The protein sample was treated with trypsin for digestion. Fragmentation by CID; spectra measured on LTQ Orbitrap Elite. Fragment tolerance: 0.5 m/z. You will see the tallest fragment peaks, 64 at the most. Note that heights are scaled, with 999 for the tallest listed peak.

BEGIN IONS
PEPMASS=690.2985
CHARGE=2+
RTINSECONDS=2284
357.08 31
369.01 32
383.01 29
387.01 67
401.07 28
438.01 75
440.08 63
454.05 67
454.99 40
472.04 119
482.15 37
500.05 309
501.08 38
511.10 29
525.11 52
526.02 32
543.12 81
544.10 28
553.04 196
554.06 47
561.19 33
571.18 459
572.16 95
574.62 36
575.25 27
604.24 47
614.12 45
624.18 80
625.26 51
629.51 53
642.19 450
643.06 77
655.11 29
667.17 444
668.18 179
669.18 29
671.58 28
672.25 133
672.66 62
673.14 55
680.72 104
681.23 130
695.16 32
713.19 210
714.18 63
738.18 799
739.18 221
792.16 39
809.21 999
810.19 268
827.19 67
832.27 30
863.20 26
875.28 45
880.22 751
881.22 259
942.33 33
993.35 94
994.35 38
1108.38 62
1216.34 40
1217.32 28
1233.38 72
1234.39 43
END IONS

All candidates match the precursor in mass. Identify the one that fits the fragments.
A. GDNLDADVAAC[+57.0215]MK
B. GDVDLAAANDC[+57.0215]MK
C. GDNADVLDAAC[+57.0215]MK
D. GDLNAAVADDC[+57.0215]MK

The answer is B, GDVDLAAANDC[+57.0215]MK. Matches (b and y ions) = 4 for A, 17 for B, 7 for C and 9 for D.

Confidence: almost certain
Peak identities:
438.01,y3
553.04,y4
667.17,y5
738.18,y6
809.21,y7
880.22,y8
993.35,y9
1108.38,y10
604.24,y11(2+)
387.01,b4
500.05,b5
571.18,b6
642.19,b7
713.19,b8
827.19,b9
942.33,b10
1233.38,b12
792.16,y7-NH3
863.20,y8-NH3
369.01,b4-H2O
482.15,b5-H2O
624.18,b7-H2O
695.16,b8-H2O
1216.34,b12-NH3
472.04,a5
543.12,a6
681.23,parent-H2O(2+)
501.08,b5+i
554.06,y4+i
572.16,b6+i
643.06,b7+i
668.18,y5+i
714.18,b8+i
739.18,y6+i
810.19,y7+i
881.22,y8+i
994.35,y9+i
1217.32,b12-NH3+i
1234.39,b12+i